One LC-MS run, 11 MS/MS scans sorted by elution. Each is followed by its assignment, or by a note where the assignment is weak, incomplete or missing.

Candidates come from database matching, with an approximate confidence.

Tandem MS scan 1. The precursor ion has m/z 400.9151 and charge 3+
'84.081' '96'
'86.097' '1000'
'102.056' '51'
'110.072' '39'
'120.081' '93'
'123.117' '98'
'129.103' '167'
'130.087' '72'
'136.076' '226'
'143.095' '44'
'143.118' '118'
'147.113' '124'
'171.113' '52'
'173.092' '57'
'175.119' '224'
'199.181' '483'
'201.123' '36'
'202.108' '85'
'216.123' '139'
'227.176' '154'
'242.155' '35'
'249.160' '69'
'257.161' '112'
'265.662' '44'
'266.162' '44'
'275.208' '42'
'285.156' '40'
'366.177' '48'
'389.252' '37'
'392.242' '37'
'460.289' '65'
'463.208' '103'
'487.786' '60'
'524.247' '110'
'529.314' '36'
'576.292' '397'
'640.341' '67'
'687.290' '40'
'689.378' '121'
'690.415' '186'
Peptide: LLGGGIGGSTLKK
Confidence in the match: very likely, 90%
Explained peaks: {"147.113": "y1+", "275.208": "y2+", "690.415": "y7+", "487.786": "y11++", "227.176": "b2+", "129.103": "y1-H2O+", "130.087": "y1-NH3+", "199.181": "a2+", "143.118": "internal LG-CO", "171.113": "internal LG", "285.156": "internal LGGG", "84.081": "immonium K-NH3", "86.097": "immonium L/I"}

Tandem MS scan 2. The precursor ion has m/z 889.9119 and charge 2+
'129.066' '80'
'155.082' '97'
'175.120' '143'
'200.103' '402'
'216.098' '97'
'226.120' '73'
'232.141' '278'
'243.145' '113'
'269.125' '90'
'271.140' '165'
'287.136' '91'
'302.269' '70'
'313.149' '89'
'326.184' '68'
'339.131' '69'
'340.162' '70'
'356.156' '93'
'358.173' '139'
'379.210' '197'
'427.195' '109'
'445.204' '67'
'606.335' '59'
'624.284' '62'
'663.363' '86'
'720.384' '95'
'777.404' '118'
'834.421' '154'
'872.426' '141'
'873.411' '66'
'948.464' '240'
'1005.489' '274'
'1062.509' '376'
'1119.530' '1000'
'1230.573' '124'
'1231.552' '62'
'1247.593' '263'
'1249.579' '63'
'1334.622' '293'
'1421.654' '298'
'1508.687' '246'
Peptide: GAAASSSQGGGGGGGGGGGLFGR
Confidence in the match: near certain, 99%
Explained peaks: {"175.120": "y1+", "232.141": "y2+", "379.210": "y3+", "606.335": "y6+", "663.363": "y7+", "720.384": "y8+", "777.404": "y9+", "834.421": "y10+", "948.464": "y12+", "1005.489": "y13+", "1062.509": "y14+", "1119.530": "y15+", "1247.593": "y16+", "1334.622": "y17+", "1421.654": "y18+", "1508.687": "y19+", "129.066": "b2+", "200.103": "b3+", "271.140": "b4+", "358.173": "b5+", "445.204": "b6+", "1230.573": "y16-NH3+", "340.162": "b5-H2O+", "427.195": "b6-H2O+", "243.145": "a4+", "216.098": "internal SQ"}

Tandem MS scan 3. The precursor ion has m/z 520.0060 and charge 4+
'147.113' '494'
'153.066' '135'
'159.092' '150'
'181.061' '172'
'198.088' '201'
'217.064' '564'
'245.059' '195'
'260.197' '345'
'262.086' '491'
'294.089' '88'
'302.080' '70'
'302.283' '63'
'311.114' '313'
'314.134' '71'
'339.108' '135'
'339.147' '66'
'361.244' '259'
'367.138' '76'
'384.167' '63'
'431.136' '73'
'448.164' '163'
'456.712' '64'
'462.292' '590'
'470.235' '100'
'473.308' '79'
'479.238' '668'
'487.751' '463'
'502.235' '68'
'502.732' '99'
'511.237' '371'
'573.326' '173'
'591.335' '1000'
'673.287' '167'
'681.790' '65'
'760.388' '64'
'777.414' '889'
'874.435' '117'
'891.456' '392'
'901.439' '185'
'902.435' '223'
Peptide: TREGNDLYHEM(ox)IEGGVIK
Confidence in the match: very likely, 90%
Explained peaks: {"147.113": "y1+", "260.197": "y2+", "473.308": "y5+", "673.287": "b6+", "681.790": "b11++", "487.751": "y9-NH3++"}
Another precursor seems to contribute: M(ox)NWETTLK, charge 2, m/z 519.75; its peaks: b2+ 262.086, y3+ 361.244, b3+ 448.164, y4+ 462.292, y5+ 591.335, y6+ 777.414, y7+ 891.456

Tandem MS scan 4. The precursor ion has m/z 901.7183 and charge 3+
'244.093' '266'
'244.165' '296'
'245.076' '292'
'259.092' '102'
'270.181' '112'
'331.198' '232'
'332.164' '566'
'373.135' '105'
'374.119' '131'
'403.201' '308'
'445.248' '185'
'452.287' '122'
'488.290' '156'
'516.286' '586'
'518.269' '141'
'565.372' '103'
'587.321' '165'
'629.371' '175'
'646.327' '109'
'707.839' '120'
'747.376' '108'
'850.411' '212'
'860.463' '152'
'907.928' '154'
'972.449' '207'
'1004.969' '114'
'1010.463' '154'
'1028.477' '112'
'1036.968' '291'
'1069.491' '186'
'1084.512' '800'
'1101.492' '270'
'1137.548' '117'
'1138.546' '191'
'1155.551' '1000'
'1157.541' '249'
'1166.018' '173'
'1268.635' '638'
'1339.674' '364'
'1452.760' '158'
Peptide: GADEEEEEDERPPEGM(ox)YFFVSPK
Confidence in the match: very likely, 90%
Explained peaks: {"244.165": "y2+", "331.198": "y3+", "707.839": "y12++", "850.411": "y14++", "907.928": "y15++", "972.449": "y16++", "1036.968": "y17++", "1101.492": "y18++", "1166.018": "y19++", "244.093": "b3+", "373.135": "b4+", "1004.969": "y17-CH4SO++", "1069.491": "y18-CH4SO++", "374.119": "internal DEE"}

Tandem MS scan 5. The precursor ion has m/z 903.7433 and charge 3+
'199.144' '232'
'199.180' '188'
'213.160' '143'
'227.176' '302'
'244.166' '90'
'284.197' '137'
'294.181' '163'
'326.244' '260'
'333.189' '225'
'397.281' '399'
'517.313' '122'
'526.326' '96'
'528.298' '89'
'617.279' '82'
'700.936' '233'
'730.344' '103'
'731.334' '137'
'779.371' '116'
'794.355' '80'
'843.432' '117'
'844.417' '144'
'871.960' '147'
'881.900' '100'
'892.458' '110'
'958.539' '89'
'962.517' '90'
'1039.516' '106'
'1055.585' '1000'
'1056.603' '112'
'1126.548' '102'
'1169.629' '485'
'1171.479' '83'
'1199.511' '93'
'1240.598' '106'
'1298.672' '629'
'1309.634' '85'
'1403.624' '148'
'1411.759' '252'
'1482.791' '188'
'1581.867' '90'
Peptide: VVIGMDVASSEFHTSDSM(ox)YDLDFK
Confidence in the match: toss-up, 50%
Alternatives: VVIGM(ox)DVASSEFHTSDSMYDLDFK - long shot, 10%; another sequence or form - toss-up, 40%
Explained peaks for the leading candidate: {"294.181": "y2+", "1199.511": "y21++", "199.144": "b2+", "881.900": "b17++"}

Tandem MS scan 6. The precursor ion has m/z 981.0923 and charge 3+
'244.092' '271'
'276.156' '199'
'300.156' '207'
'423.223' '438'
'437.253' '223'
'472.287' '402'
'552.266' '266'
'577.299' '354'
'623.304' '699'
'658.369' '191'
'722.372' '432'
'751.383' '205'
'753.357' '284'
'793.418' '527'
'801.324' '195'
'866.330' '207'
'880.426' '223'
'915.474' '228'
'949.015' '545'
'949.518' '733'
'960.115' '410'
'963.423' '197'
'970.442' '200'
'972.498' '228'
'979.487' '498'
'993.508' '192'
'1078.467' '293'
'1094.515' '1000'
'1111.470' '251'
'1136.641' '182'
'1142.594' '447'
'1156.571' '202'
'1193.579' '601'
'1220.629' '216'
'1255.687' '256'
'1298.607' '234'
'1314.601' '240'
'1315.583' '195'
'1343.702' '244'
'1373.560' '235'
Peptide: ATGGDTHLGGEDFDNNM(ox)VDWAVAEFEK
Confidence in the match: near certain, 99%
Explained peaks: {"276.156": "y2+", "423.223": "y3+", "552.266": "y4+", "623.304": "y5+", "722.372": "y6+", "979.487": "y8+", "1094.515": "y9+", "1193.579": "y10+", "753.357": "b8+", "1111.470": "b12+", "1373.560": "b14+", "801.324": "b16++", "866.330": "b17-NH3++", "244.092": "internal GGE", "300.156": "internal VAE"}

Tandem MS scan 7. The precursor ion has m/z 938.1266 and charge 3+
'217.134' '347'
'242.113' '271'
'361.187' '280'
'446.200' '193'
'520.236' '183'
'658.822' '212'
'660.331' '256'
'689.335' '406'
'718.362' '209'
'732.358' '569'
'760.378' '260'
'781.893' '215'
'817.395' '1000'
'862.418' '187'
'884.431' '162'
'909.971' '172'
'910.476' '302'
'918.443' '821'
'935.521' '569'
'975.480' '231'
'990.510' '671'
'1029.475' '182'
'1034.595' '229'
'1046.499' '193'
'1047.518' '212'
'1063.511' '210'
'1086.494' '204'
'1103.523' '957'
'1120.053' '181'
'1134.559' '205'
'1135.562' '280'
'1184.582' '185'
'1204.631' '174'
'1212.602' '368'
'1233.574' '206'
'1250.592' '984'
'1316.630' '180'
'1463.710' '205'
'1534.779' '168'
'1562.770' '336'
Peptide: SGPFGQLFRPDNFVFGQTGAGNNWAK
Confidence in the match: near certain, 99%
Explained peaks: {"689.335": "y6+", "760.378": "y7+", "817.395": "y8+", "918.443": "y9+", "1046.499": "y10+", "1103.523": "y11+", "1250.592": "y12+", "1063.511": "y19++", "1120.053": "y20++", "1212.602": "y22++", "242.113": "b3+", "446.200": "b5+", "990.510": "b9+", "1316.630": "b12+", "658.822": "b12++", "1463.710": "b13+", "732.358": "b13++", "1562.770": "b14+", "781.893": "b14++", "1029.475": "y10-NH3+", "1086.494": "y11-NH3+", "1233.574": "y12-NH3+", "1184.582": "b11-H2O+", "1534.779": "a14+", "361.187": "internal NFV"}

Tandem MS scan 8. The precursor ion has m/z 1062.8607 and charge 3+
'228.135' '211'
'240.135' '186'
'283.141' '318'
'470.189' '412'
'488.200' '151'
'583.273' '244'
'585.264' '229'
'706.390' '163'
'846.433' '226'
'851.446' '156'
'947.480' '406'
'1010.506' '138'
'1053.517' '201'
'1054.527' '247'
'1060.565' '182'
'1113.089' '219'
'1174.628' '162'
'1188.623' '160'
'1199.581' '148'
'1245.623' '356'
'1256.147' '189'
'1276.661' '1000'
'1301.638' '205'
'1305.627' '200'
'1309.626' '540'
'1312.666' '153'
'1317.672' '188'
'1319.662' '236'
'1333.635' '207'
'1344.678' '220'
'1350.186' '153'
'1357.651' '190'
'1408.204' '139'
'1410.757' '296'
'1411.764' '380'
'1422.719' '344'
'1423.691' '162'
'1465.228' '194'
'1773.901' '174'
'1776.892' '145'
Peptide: ASVDDFPMVVHLVSDEKEQLTSEALEAAR
Confidence in the match: very likely, 90%
Explained peaks: {"846.433": "y8+", "947.480": "y9+", "1060.565": "y10+", "1188.623": "y11+", "1317.672": "y12+", "1776.892": "y16+", "1113.089": "y20++", "1276.661": "y23++", "1350.186": "y24++", "1465.228": "y26++", "488.200": "b5+", "1054.527": "y19-H2O++", "240.135": "b3-H2O+", "470.189": "b5-H2O+", "1305.627": "b24-H2O++"}

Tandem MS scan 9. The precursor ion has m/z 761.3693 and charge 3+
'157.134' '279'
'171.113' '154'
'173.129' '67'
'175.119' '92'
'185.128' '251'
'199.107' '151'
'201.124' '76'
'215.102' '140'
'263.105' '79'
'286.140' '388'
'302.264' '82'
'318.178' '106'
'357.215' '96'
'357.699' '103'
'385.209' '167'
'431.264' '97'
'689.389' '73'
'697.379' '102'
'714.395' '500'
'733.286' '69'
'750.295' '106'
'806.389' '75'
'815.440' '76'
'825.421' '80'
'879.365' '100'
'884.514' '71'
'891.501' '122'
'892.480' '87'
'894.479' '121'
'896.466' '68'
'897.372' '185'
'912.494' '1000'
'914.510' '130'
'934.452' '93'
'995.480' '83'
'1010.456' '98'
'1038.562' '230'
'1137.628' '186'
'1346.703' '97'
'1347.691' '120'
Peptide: DTNGSQFFIC(cam)TVPTPWLNGK
Confidence in the match: very likely, 90%
Explained peaks: {"318.178": "y3+", "431.264": "y4+", "714.395": "y6+", "357.699": "y6++", "815.440": "y7+", "912.494": "y8+", "750.295": "b7+", "897.372": "b8+", "1010.456": "b9+", "894.479": "y8-H2O+", "733.286": "b7-NH3+", "879.365": "b8-H2O+", "171.113": "internal PT-CO", "173.129": "internal TV-CO", "199.107": "internal PT", "201.124": "internal TV"}

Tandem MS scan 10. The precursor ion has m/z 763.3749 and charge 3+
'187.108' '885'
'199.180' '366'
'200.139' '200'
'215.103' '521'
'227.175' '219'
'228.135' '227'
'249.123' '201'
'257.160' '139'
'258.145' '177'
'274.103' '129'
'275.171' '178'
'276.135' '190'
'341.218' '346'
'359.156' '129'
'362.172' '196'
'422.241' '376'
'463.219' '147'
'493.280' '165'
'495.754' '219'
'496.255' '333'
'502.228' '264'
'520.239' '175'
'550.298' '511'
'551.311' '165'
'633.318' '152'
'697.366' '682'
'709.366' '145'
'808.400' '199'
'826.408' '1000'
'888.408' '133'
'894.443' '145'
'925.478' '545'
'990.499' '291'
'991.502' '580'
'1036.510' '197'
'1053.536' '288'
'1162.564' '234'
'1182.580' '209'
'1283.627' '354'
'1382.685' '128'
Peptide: DVFTGIGSEVTEQVEFGAFQK
Confidence in the match: near certain, 99%
Explained peaks: {"275.171": "y2+", "422.241": "y3+", "493.280": "y4+", "550.298": "y5+", "697.366": "y6+", "826.408": "y7+", "925.478": "y8+", "1053.536": "y9+", "1182.580": "y10+", "1283.627": "y11+", "1382.685": "y12+", "215.103": "b2+", "362.172": "b3+", "463.219": "b4+", "520.239": "b5+", "633.318": "b6+", "257.160": "y2-H2O+", "258.145": "y2-NH3+", "808.400": "y7-H2O+", "1036.510": "y9-NH3+", "502.228": "b5-H2O+", "888.408": "b9-H2O+", "187.108": "a2+", "200.139": "internal QV-CO", "228.135": "internal QV", "249.123": "internal FT", "274.103": "internal GSE", "276.135": "internal FQ", "359.156": "internal TEQ"}

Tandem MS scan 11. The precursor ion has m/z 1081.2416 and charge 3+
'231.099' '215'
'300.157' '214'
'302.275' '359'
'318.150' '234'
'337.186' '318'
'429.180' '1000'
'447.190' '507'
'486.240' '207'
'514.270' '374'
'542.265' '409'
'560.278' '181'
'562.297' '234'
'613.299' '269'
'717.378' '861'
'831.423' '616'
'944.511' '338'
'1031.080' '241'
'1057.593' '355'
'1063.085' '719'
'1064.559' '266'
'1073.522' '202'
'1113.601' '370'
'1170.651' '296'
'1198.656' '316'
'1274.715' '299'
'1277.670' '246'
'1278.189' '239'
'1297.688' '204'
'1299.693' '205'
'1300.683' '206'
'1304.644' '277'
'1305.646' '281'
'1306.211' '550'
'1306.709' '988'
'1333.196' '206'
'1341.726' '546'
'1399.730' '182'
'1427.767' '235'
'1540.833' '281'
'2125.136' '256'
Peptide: EIGM(ox)IAGGTGITPM(ox)LQVLQELLLNPEDKTK
Confidence in the match: near certain, 99%
Explained peaks: {"717.378": "y6+", "831.423": "y7+", "944.511": "y8+", "1057.593": "y9+", "1170.651": "y10+", "1299.693": "y11+", "1427.767": "y12+", "1540.833": "y13+", "2125.136": "y18+", "1063.085": "y18++", "1113.601": "y19++", "1198.656": "y21++", "1277.670": "y23++", "1306.211": "y24++", "1341.726": "y25++", "300.157": "b3+", "447.190": "b4+", "560.278": "b5+", "1031.080": "y18-CH4SO++", "1297.688": "y24-NH3++", "1333.196": "y25-NH3++", "429.180": "b4-H2O+", "542.265": "b5-H2O+", "613.299": "b6-H2O+", "318.150": "internal IGM(ox)", "486.240": "internal PM(ox)LQ", "1306.709": "y24++ M+1"}

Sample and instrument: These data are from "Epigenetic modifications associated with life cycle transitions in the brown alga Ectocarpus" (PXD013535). Origin (species): Ectocarpus siliculosus. Sample conditions: strain: Ec32; material: histones from isolated nuclei; extract: acid-extracted histones, SDS-PAGE gel band, protease digest. Digestion protease: trypsin. Instrument used: Q Exactive HF-X. Fragmentation used: HCD.